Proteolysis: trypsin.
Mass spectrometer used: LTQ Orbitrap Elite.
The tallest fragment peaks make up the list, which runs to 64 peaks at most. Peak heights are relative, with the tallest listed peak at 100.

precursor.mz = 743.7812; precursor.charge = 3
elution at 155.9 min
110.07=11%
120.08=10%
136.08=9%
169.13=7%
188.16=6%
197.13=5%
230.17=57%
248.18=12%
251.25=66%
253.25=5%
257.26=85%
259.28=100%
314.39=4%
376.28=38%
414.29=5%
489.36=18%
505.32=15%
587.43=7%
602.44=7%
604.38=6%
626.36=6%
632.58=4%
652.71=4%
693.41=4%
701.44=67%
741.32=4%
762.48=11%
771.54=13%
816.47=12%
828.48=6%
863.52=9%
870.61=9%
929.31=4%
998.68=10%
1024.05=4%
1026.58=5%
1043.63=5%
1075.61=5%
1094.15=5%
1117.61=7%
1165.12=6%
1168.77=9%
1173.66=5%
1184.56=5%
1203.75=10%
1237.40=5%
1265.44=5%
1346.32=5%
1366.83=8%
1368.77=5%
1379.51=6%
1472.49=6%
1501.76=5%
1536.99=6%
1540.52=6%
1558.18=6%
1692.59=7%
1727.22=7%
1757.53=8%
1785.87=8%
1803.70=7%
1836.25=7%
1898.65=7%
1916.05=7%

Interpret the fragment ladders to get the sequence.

A precursor at m/z 743.7812 with charge 3+ means a neutral mass of 2228.322 Da.

y ladder as read from the C-terminus, with water plus a proton (19.018) as the base:
y1 376.28: +357.26 = K(+229.16)
y2 489.36: +113.08 = L/I
y3 602.44: +113.08 = L/I
y4 762.48: +160.04 = C(+57.02)
y5 863.52: +101.04 = T
y6 1026.58: +163.06 = Y
y7 1173.66: +147.08 = F
End of the y ladder to MH+: 1055.67 = residues left unassigned

Starting from a proton (1.007), the b series reads from the N-terminus:
b2 414.29: +413.28 = a gap consistent with A + L/I, after taking off the terminal +229.16
b3 771.54: +357.25 = K(+229.16)
b? 1203.75: +432.21 = residues left unassigned
b? 1366.83: +163.08 = Y

Across the two ladders, b 771.54 to the complement of y 1173.66: 285.14 = a gap consistent with E + R, or V + W

These singly charged ions give only part of the sequence: <413.28>K(tmt)<285.14>FYTC(cam)LLK(tmt). Any L could be I.

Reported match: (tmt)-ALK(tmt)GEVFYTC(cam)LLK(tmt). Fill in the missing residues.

413.28 = (tmt)-AL (calculated 413.284)
285.14 = GEV (calculated 285.132)
Total: 2228.321 Da calculated, 2228.322 Da from the precursor.

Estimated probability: 99%
Assigned peaks: immonium F = 120.08; immonium Y = 136.08; intact tag = 230.17; y1 = 376.28; b2 = 414.29; y2 = 489.36; y3 = 602.44; y4 = 762.48; b3 = 771.54; y5 = 863.52; y6 = 1026.58; y7 = 1173.66; b7 = 1203.75; b8 = 1366.83